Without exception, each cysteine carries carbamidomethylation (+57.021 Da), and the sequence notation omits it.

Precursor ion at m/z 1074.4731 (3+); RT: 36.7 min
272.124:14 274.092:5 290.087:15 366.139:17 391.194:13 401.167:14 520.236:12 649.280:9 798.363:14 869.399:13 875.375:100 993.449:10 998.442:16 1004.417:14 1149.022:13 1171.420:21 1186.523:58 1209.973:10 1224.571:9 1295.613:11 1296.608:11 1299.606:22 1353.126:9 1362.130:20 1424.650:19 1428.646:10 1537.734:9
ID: EAAEPLSEPKEDQEAAELLS[Phospho]EPEEESER
Chance of being right: 0.99
Modified residues: phosphorylation on S20
Formula: C130H206N33O60P
Mass error: +4.8 ppm
Cleavages seen: 10 of 27
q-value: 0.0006
Protein match: E3 ubiquitin-protein ligase RNF213 (RNF213, Q63HN8)
Protein positions: 1239-1266
Organism: Homo sapiens
Observed mass: 3220.397 Da
Identified fragments:
mz,ion
272.124,b3
391.194,y3
401.167,b4
520.236,y4
649.280,y5
875.375,y7
1004.417,y8
1149.022,y20-H3PO4 2+
1171.420,y9
1186.523,y10-H3PO4
1296.608,b12
1299.606,y11-H3PO4
1362.130,y24-H3PO4 2+
1424.650,b13
1428.646,y12-H3PO4

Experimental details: The sample derives from Homo sapiens. Sample details: strain: U2OS; material: cells; genotype: stable HA-RelA expression; treatment: etoposide; dose: 50 µM; time: 30 min; medium: DMEM with 10% FBS; extract: anti-HA RelA immunoprecipitation, TiO2 phosphopeptide enrichment. Proteolysis was carried out with trypsin. Data were collected with HCD fragmentation on Q Exactive HF.